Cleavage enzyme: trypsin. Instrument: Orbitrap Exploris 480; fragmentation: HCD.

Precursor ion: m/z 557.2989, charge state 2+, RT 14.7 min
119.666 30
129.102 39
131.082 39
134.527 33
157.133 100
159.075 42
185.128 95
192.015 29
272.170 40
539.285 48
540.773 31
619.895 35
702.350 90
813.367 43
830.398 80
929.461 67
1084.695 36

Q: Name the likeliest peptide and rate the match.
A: AIVQYYQTK
Confidence: high

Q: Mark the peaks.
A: 129.102 [y1-H2O]; 157.133 [a2]; 185.128 [b2]; 539.285 [y4]; 702.350 [y5]; 813.367 [y6-NH3]; 830.398 [y6]; 929.461 [y7]

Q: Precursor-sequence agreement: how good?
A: From the calculated m/z, 557.3006, an error of -3.0 ppm follows.

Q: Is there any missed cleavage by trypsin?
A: Zero.

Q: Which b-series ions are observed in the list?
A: b2.

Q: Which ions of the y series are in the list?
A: y4, y5, y6 and y7.